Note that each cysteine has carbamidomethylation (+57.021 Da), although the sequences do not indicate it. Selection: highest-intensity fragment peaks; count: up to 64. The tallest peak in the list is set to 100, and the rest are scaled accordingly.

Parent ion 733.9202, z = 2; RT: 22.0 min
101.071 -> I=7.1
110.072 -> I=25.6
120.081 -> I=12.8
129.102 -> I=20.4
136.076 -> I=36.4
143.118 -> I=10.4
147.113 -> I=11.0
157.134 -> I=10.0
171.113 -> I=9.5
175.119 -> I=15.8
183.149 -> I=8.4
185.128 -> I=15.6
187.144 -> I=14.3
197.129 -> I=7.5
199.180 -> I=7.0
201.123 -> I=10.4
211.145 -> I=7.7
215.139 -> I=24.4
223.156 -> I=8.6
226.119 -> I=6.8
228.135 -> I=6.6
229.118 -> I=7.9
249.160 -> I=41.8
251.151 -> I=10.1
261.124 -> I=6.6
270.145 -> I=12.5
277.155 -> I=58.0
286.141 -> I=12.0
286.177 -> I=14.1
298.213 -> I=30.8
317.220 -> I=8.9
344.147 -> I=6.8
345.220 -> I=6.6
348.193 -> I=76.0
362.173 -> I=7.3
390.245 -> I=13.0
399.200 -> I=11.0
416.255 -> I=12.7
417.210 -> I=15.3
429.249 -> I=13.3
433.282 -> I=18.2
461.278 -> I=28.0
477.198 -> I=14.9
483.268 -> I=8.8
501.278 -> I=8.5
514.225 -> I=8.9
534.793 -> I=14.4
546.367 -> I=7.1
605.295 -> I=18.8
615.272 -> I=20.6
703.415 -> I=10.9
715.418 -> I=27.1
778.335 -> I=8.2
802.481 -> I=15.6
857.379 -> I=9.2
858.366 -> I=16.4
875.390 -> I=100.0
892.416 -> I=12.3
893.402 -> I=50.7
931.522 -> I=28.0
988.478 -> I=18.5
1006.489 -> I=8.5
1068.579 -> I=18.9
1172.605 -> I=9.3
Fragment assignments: 175.119 y(1), 703.415 y(6), 802.481 y(7), 931.522 y(8), 1068.579 y(9), 534.793 y(9)++, 215.139 b(2), 286.177 b(3), 197.129 b(2)-H2O, 187.144 a(2), 110.072 imm(H)
Assignment: TLALHEVLSTLNR, very high
Molecular formula: C64H111N19O20 | Precursor mass error: +0.4 ppm | Order not shown by the fragments: T1-L2, L8-N12

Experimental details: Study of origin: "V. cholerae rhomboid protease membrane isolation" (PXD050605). The specimen is from Vibrio cholerae O1 biovar El Tor str. N16961. Sample conditions: strain: N16961; material: membrane fraction; fraction: gel band 10. Proteolysis was carried out with trypsin. These spectra were measured on Orbitrap Fusion Lumos.